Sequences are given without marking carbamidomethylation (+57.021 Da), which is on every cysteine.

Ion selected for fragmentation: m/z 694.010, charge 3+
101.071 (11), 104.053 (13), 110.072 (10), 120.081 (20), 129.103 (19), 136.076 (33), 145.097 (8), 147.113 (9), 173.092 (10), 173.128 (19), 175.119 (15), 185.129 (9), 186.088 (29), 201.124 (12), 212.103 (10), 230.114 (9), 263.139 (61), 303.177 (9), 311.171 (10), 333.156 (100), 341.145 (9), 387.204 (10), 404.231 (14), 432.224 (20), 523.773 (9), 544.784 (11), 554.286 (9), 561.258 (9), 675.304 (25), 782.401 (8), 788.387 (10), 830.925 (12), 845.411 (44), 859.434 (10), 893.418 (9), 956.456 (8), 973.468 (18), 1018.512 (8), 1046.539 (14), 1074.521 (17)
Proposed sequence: NPVW[Trp->Kynurenin]YQTLTQGLNEEQR - 85%; or anything else - 15%
Chemical formula: C90H138N26O31
Monoisotopic mass: 2079.0021 Da
Intensity explained: 37%
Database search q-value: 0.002
Protein: Importin 7 (IPO7, A0A8V0ZGU8)
Protein positions: 973-989
Species: Gallus gallus
Measured neutral mass: 2079.008 Da
Identified fragments: 101.071 [imm. Q], 136.076 [imm. Y], 175.119 [y(1)], 212.103 [b(2)], 303.177 [y(2)], 311.171 [b(3)], 387.204 [int PVW[Trp->Kynurenin]], 432.224 [y(3)], 561.258 [y(4)], 675.304 [y(5)], 788.387 [y(6)], 845.411 [y(7)], 893.418 [b(7)], 956.456 [y(8)-NH3], 973.468 [y(8)], 1074.521 [y(9)]

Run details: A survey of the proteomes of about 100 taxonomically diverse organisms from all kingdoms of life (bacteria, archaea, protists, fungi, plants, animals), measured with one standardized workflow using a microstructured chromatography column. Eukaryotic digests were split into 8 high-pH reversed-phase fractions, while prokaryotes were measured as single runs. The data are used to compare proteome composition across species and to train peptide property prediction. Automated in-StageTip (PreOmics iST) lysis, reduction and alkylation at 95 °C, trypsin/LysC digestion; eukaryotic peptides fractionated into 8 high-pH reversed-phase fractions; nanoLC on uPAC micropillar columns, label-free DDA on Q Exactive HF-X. The sample: organism: Gallus gallus; fraction: high-pH fraction 7. For digestion, trypsin was used. Fragmentation by HCD.